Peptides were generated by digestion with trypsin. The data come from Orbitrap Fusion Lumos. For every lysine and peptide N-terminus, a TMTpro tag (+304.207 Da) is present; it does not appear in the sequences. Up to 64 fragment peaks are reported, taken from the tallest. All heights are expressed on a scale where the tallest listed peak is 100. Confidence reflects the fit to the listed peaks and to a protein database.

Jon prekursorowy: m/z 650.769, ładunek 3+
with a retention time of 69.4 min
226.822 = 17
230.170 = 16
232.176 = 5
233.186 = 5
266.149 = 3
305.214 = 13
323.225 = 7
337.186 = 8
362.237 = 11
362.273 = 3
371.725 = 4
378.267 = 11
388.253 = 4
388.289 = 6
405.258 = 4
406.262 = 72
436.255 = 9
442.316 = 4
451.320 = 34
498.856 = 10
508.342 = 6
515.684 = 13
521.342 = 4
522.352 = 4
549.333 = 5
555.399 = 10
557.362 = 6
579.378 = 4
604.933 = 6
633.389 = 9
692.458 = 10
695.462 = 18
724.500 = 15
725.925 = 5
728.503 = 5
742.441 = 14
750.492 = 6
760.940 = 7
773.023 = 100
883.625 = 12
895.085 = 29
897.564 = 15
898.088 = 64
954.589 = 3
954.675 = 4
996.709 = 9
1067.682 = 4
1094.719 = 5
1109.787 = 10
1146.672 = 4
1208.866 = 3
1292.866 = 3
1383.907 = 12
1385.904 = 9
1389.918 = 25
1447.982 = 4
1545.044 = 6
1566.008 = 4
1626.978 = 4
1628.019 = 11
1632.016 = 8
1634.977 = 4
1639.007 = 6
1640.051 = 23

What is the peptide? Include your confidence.
TPPAAVLLKK - very high, 99%

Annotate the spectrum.
266.149	int. PPA
305.214	tag ion
337.186	int. PPAA
378.267	a1
406.262	b1
436.255	int. PPAAV
442.316	y2^2
451.320	y1
498.856	y3^2
515.684	y9^3
555.399	y4^2
604.933	y5^2
724.500	y8^2
742.441	b5
750.492	b9^2
773.023	y9^2
883.625	y2
954.589	b7
996.709	y3
1067.682	b8
1109.787	y4
1208.866	y5
1447.982	y8
1545.044	y9